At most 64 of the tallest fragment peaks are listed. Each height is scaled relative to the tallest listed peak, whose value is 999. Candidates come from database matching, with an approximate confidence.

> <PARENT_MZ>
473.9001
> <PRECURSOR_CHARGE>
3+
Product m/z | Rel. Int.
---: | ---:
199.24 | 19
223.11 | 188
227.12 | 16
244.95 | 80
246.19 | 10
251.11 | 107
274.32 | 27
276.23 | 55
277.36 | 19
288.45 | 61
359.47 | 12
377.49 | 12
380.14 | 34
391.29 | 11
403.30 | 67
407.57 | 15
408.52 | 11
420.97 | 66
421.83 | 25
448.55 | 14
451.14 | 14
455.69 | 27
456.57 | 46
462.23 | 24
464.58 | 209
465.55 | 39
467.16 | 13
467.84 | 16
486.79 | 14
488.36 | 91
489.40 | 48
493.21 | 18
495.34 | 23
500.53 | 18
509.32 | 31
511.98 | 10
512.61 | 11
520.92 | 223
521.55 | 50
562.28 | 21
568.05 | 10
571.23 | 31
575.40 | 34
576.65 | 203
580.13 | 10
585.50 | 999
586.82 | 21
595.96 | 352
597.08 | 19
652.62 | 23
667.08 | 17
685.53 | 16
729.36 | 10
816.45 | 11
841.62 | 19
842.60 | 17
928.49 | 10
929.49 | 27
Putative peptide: SYELSSHNVEVR
P(correct): 0.99
PTMs: none
Formula: C60H94N18O22
Calculated mass: 1418.6790 Da
Intensity explained: 60%
Bonds covered: 6 of 11
Neutral mass: 1418.678 Da
Order not shown by the fragments: S1-Y2, S6-V9, V11-R12
Assigned peaks:
y2+: 274.32
y3+: 403.30
y7++: 420.97
y8++: 464.58
y9++: 520.92
y10++: 585.50
b2+: 251.11
b3+: 380.14
b9++: 509.32
b5-H2O+: 562.28
a2+: 223.11
y10-H2O++ or y10-NH3++: 576.65

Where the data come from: The study's record names Bathymodiolus thermophilus and Bathymodiolus azoricus. Conditions of this sample: material: gill tissue. Digestion was done with trypsin. The fragment scans are low resolution (about ±0.5 m/z).